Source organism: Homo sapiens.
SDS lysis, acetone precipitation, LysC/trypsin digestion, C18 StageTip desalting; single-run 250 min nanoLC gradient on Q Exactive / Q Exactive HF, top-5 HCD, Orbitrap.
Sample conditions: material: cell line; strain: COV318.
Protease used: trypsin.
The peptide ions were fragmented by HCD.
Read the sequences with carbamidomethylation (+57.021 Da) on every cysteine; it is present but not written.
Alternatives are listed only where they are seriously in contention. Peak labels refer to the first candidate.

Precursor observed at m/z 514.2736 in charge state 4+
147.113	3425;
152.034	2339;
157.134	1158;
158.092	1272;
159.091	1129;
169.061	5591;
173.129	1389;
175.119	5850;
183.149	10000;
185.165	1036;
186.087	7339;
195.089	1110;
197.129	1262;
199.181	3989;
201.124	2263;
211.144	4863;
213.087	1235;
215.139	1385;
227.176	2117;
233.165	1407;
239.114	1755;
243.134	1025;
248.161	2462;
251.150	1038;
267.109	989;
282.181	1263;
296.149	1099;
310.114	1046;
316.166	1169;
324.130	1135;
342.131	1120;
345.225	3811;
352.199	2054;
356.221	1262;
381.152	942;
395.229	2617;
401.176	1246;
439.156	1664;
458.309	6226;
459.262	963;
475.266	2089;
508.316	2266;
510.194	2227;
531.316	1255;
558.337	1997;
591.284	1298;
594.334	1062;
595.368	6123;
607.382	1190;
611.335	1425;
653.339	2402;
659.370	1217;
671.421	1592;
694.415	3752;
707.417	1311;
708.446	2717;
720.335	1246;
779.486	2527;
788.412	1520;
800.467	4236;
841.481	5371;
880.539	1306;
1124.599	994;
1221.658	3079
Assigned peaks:
* 175.119 = y1
* 345.225 = y3
* 458.309 = y4
* 595.368 = y5
* 708.446 = y6
* 779.486 = y7
* 880.539 = y8
* 1124.599 = y10
* 1221.658 = y11
* 611.335 = y11²⁺
* 211.144 = b2
* 158.092 = y1-NH3
* 183.149 = a2
* 282.181 = int. PLA
* 310.114 = int. N(deam)GH
* 324.130 = int. GHE
* 342.131 = int. EPD
* 381.152 = int. AN(deam)GH
* 439.156 = int. N(deam)GHE
Peptide: IPLAN(deam)GHEPDETALHLAVR 98%
Chemical formula: C90H144N26O29; Calculated mass: 2053.0593 Da; Mass error: +2.9 ppm; Matched intensity: 38%; Backbone bonds with an ion: 10 of 18; Source protein: Arf-GAP with SH3 domain, ANK repeat and PH domain-containing protein 2 (ASAP2, O43150); Protein positions: 576-594; Protein's organism: Homo sapiens; Precursor neutral mass: 2053.065 Da